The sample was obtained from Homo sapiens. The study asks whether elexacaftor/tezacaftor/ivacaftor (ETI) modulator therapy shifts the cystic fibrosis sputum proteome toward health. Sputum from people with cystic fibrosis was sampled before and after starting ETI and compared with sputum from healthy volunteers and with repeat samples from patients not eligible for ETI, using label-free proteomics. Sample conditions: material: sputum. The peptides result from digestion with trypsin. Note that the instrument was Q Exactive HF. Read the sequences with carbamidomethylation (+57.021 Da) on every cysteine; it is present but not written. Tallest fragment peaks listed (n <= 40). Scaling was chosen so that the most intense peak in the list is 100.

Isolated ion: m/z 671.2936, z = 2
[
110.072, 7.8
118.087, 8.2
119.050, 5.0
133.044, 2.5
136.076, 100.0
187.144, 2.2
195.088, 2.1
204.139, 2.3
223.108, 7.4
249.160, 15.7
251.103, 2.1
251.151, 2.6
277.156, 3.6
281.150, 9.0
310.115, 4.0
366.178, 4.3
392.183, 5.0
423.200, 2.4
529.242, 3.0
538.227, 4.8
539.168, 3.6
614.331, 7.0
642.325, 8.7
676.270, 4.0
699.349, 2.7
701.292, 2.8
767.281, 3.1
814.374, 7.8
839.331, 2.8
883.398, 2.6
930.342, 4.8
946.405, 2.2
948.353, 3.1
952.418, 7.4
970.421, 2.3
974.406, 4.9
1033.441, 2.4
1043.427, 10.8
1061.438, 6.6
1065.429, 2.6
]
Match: LYDLHGDCSYV [98%]
Calculated monoisotopic mass: 1340.5707 Da | Precursor mass error: +1.4 ppm | Explained intensity: 82% | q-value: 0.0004 | Species: Homo sapiens | Precursor neutral mass: 1340.573 Da | Termini: one end was not made by the enzyme | Stretches of unproven order: L1-Y2, L4-H5
Peak annotations: H immonium at 110.07, y1 at 118.09, C(cam) immonium at 133.04, Y immonium at 136.08, int. HG at 195.09, int. SY-CO at 223.11, a2 at 249.16, int. SY at 251.10, int. LH at 251.15, b2 at 277.16, y2 at 281.15, int. HGD at 310.12, int. DLH at 366.18, b3 at 392.18, int. DLHG at 423.20, int. YDLH at 529.24, a5 at 614.33, b5 at 642.33, b6 at 699.35, b7 at 814.37, a8 at 946.41, b8 at 974.41, a9 at 1033.44, b9-H2O at 1043.43, b9 at 1061.44, y9 at 1065.43